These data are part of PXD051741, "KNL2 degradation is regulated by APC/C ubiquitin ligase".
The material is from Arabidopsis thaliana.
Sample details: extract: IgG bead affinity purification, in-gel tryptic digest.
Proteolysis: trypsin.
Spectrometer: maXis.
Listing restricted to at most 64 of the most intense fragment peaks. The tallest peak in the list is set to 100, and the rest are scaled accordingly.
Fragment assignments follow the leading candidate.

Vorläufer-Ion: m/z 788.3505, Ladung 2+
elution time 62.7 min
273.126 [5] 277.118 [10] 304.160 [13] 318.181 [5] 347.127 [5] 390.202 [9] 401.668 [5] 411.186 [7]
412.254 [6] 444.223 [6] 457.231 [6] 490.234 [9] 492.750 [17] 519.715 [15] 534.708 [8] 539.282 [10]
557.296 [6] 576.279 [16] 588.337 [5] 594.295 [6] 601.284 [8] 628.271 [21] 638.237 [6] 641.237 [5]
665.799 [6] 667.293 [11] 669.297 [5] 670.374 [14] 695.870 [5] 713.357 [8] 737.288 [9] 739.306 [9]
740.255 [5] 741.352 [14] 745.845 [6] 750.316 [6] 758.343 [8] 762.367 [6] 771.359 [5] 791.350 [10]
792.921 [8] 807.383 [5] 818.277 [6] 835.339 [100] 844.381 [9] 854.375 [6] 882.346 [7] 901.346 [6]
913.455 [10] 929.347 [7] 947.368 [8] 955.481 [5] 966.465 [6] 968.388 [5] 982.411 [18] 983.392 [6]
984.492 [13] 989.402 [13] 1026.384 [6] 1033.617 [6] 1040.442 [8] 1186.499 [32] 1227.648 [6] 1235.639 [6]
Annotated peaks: b2 277.118, y2 304.160, internal-IFG 318.181, b3 390.202, y3 490.234, b5-H2O 576.279, b5 594.295, y4 641.237, b6 741.352, y6 835.339, y7 982.411, y9 1186.499
Interpretation: EFIFGFPPC(triox)WER [very likely, 90%]
Mods: trioxidation on C9; Elemental formula: C75H98N16O20S; Calculated mass: 1574.6864 Da; Precursor mass error: +0.0 ppm; Share of listed intensity explained: 37%; Backbone bonds with an ion: 7 of 11; Measured neutral mass: 1574.686 Da; Order taken from the database: E1-F2, F4-G5, E11-R12